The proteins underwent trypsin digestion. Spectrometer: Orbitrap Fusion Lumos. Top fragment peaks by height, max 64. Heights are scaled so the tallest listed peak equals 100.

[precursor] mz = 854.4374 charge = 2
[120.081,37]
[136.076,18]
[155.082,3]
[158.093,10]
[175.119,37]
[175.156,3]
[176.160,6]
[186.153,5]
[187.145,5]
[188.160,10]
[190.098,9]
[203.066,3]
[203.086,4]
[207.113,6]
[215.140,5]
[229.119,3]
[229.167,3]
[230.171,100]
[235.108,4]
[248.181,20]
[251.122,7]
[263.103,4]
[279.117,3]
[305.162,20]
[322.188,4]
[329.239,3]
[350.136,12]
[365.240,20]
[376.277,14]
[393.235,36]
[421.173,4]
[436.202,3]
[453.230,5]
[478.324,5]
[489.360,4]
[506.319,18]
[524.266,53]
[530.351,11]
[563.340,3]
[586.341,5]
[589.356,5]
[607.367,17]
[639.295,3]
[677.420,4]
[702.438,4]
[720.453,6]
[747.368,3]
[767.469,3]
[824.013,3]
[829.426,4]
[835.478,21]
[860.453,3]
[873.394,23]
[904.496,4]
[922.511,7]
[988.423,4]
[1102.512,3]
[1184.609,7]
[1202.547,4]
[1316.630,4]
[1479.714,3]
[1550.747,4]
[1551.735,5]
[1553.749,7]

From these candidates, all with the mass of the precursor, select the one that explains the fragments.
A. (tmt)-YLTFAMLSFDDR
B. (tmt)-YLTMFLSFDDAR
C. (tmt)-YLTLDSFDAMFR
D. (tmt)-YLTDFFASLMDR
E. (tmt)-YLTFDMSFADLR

C fits best.

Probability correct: 99%
Ions assigned: Imm-F (120.081), Imm-Y (136.076), y1-NH3 (158.093), y1 (175.119), int LT-CO (187.145), int DS (203.066), int AM (203.086), int SF-CO (207.113), int LT (215.140), int LD (229.119), tag ion (230.171), int SF (235.108), int MF-CO (251.122), int FD (263.103), int MF (279.117), y2-NH3 (305.162), y2 (322.188), int DSF (350.136), a1 (365.240), b1 (393.235), int SFDA (421.173), y3-NH3 (436.202), y3 (453.230), a2 (478.324), b2 (506.319), y4 (524.266), b3-H2O (589.356), b3 (607.367), y5 (639.295), b4-H2O (702.438), b4 (720.453), b5 (835.478), y7 (873.394), b6-H2O (904.496), b6 (922.511), y8 (988.423), b8 (1184.609), y10 (1202.547)